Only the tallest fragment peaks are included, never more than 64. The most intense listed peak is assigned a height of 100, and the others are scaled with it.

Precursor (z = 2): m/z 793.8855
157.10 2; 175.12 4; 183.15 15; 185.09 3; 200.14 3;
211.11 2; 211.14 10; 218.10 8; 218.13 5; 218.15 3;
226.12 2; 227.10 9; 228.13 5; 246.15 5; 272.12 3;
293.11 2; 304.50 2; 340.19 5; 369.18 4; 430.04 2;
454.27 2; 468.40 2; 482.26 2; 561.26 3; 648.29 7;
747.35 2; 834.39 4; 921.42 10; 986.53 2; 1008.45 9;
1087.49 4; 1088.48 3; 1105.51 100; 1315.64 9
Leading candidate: AAEPLPSSSVSGEEAR
Conf.: 99%
Theoretical neutral mass: 1585.7584 Da
Share of listed intensity explained: 84%
Bonds covered: 11 of 15
Protein: Histone-lysine N-methyltransferase SETD1A (SETD1A, O15047)
Species: Homo sapiens
Observed mass: 1585.756 Da
Cleavage: one end was not made by the enzyme
Annotated peaks: [(175.12, "y1"), (246.15, "y2"), (561.26, "y5"), (648.29, "y6"), (747.35, "y7"), (834.39, "y8"), (921.42, "y9"), (1008.45, "y10"), (1105.51, "y11"), (1315.64, "y13"), (272.12, "b3"), (369.18, "b4"), (482.26, "b5"), (1087.49, "y11-H2O"), (1088.48, "y11-NH3"), (157.10, "int. PS-CO"), (183.15, "int. PL-CO"), (185.09, "int. PS"), (211.14, "int. PL"), (227.10, "int. EP"), (340.19, "int. EPL")]

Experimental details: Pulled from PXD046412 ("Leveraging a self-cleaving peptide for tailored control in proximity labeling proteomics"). This sample is of Homo sapiens origin. Conditions of this sample: material: cells; extract: streptavidin pull-down of biotinylated proteins. Cleavage enzyme: trypsin. Which instrument? Q Exactive HF. Where isotope peaks gave a fragment's charge, it was converted to its singly charged m/z.